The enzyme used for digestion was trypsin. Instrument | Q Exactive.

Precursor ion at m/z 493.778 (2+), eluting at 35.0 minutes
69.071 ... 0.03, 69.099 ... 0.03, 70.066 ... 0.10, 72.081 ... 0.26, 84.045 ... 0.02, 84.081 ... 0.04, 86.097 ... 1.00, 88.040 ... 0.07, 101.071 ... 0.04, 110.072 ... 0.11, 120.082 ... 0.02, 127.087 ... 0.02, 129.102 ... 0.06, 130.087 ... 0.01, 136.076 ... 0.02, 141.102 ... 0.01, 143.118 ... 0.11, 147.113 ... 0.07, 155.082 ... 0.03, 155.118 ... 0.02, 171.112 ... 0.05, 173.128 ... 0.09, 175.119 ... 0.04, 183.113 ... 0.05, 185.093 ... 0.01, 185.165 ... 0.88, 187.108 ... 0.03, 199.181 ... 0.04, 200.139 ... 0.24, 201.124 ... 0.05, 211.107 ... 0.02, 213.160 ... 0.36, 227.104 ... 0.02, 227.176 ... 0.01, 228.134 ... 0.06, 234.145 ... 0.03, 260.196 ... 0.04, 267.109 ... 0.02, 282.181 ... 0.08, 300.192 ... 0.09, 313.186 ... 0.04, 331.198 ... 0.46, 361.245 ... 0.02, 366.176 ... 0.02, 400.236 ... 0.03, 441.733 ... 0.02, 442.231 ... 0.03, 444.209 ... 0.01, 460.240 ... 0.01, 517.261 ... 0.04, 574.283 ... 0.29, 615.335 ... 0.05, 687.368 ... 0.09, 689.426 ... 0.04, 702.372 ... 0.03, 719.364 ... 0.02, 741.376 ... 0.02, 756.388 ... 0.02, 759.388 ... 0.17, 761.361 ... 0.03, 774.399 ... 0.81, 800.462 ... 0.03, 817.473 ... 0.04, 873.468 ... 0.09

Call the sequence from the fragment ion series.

The neutral mass is 985.541 Da for the 2+ precursor at m/z 493.778.

y series read C-terminus first; origin at water plus a proton (19.018):
y1 147.113: +128.095 = K
y2 234.145: +87.032 = S
y3 331.198: +97.053 = P
y4 460.240: +129.042 = E
y5 517.261: +57.021 = G
y6 574.283: +57.022 = G
y7 687.368: +113.085 = L/I
y8 774.399: +87.031 = S
y9 873.468: +99.069 = V
Last y ion to MH+: 113.08 = L/I

b ions in order from the N-terminus, measured from a proton (1.007):
b2 213.160: +212.153 = a gap that fits L/I + V (order open)
b3 300.192: +87.032 = S

The assignment is IVSLGGEPSK, and calculation gives its mass as 985.544 Da. Telling L from I takes more than these masses.

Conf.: 99%
Marked peaks: 70.066 [imm. P], 72.081 [imm. V], 84.045 [imm. E-H2O], 84.081 [imm. K-NH3], 86.097 [imm. L/I], 129.102 [y1-H2O], 130.087 [y1-NH3], 143.118 [int(LG-CO)], 147.113 [y1], 171.112 [int(LG)], 173.128 [int(SL-CO)], 183.113 [int(SL-H2O)], 185.093 [int(PS)], 185.165 [a2], 187.108 [int(VS)], 201.124 [int(SL)], 213.160 [b2], 227.104 [int(EP)], 228.134 [int(LGG)], 234.145 [y2], 282.181 [b3-H2O], 300.192 [b3], 313.186 [y3-H2O], 331.198 [y3], 442.231 [y4-H2O], 460.240 [y4], 517.261 [y5], 574.283 [y6], 687.368 [y7], 756.388 [y8-H2O], 774.399 [y8], 873.468 [y9]